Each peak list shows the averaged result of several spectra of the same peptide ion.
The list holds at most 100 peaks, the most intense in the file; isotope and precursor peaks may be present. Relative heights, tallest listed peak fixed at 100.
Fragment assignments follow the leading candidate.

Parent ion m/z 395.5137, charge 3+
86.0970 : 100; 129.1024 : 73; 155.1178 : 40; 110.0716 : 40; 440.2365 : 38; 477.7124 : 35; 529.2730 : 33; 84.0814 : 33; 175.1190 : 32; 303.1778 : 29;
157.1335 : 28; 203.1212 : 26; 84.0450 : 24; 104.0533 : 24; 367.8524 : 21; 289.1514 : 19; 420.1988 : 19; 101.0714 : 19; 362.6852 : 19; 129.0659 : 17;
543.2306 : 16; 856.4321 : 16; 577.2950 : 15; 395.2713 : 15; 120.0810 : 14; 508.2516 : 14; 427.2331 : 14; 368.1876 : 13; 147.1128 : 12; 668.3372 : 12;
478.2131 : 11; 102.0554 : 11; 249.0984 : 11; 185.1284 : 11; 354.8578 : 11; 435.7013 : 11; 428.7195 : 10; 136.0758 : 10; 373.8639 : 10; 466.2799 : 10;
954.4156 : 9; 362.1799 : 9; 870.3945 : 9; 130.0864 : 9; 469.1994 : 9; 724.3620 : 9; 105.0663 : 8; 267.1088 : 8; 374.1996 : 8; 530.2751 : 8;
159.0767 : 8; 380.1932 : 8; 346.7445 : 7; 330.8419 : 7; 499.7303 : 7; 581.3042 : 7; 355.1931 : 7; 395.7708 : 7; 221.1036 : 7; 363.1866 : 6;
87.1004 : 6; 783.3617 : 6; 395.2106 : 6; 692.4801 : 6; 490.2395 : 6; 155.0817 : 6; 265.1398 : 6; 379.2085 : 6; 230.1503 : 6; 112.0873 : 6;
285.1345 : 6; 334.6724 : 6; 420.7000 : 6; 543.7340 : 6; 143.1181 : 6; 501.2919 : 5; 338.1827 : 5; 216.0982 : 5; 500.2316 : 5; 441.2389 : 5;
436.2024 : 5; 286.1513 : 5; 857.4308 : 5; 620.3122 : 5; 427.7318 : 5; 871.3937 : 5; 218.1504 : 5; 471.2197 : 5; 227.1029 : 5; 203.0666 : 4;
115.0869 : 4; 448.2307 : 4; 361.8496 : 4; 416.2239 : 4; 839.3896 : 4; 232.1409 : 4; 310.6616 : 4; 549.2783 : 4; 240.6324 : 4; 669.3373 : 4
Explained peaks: 110.0716 imm H | 440.2365 y3 | 477.7124 y7^2 | 175.1190 y1 | 303.1778 y2 | 203.1212 a2 | 84.0450 imm Q-NH3 | 104.0533 imm M | 289.1514 y4^2 | 420.1988 y6^2 | 101.0714 imm Q | 362.6852 y5^2 | 543.2306 y8^2 | 577.2950 y4 | 120.0810 imm F | 478.2131 y7^2 M+1 | 954.4156 y7 | 469.1994 y7-NH3^2 | 724.3620 y5 | 363.1866 y5^2 M+1 | 112.0873 imm R-NH3 | 420.7000 y6^2 M+1 | 543.7340 y8^2 M+1 | 441.2389 y3 M+1 | 286.1513 y2-NH3 | 839.3896 y6
Sequence: VMN[+0.9840]DFHHQR (confidence 0.99)
Modifications: deamidation on N3
Calculated monoisotopic mass: 1183.5193 Da
Cleavages seen: 8 of 8
Residues the ladder does not order: none

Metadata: Sample from Escherichia coli. Fragmentation was carried out by HCD.